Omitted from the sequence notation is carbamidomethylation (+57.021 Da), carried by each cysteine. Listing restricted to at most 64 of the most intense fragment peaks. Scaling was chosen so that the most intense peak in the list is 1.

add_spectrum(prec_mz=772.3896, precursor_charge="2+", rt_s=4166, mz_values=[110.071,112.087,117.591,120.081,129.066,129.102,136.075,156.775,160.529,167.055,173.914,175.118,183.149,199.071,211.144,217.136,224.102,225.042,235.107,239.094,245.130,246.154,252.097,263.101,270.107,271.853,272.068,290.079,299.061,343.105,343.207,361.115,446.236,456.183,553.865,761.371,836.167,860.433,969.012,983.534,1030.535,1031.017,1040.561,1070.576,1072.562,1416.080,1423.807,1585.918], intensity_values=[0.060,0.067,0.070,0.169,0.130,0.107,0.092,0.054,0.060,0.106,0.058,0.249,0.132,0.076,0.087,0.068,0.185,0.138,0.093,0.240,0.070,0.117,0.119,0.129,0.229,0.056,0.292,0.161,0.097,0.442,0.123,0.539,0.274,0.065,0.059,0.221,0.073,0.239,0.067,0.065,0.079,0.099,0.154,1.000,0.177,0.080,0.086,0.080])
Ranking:
#1 ECALPIVSLDAEAR (confidence 0.99)
Modifications: only the fixed ones
Chemical formula: C65H110N18O23S
Theoretical neutral mass: 1542.7712 Da
Error: -4.2 ppm
Share of listed intensity explained: 53%
Bonds covered: 9 of 13
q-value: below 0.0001
Protein's organism: Nitrospira moscoviensis
Residues whose order the peaks leave open: E1-C2, P5-I6, S8-L9, A11-E12
Peak labels: 1070.58 -> y(10), 361.12 -> b(3), 343.11 -> b(3)-H2O, 272.07 -> b(2)-H2O, 446.24 -> y(4), 175.12 -> y(1), 860.43 -> y(8), 761.37 -> y(7), 290.08 -> b(2), 183.15 -> int LP-CO, 246.15 -> y(2), 211.14 -> int LP, 112.09 -> imm. R-NH3, 456.18 -> b(4)-H2O, 983.53 -> b(9)

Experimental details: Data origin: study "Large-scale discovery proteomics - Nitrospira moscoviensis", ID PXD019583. The biological source of the sample is Nitrospira moscoviensis. Sample details: run type: fraction series; strain: M-1; genome: NZ_CP011801.1; material: cells; medium: NOB mineral salts medium with nitrite; setting: membrane bioreactor, steady state; extract: soluble protein fraction, high pH reversed-phase fractionated; fraction: high pH fraction 8. Protein cleavage by trypsin. Note that the instrument was Q Exactive.